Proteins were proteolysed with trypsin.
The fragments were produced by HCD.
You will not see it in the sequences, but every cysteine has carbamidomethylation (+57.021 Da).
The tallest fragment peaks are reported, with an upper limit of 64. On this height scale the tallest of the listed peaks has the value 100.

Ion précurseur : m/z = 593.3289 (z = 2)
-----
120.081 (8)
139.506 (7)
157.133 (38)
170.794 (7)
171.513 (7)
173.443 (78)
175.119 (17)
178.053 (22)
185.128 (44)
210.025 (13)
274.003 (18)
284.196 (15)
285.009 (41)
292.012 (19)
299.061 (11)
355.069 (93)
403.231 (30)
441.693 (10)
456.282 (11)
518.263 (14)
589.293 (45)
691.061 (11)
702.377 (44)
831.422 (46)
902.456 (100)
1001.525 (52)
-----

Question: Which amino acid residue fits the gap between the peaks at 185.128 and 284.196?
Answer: With a residue mass of 99.068, valine (V) matches the gap of 99.068.

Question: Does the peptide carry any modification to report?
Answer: No reportable modification.

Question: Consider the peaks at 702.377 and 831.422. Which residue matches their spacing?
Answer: The match is glutamate (E): gap 129.045, residue mass 129.043.

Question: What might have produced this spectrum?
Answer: ALVAELADLDR, 99%

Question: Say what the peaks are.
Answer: {"y1": 175.119, "y3": 403.231, "y5": 589.293, "y6": 702.377, "y7": 831.422, "y8": 902.456, "y9": 1001.525, "b2": 185.128, "b3": 284.196, "a2": 157.133}

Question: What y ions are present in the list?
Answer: y1, y3, y5, y6, y7, y8 and y9.

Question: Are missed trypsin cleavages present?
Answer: No.

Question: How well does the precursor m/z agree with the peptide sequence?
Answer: The deviation from the calculated m/z of 593.3273 is +2.7 ppm.

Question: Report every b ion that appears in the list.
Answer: b2 and b3.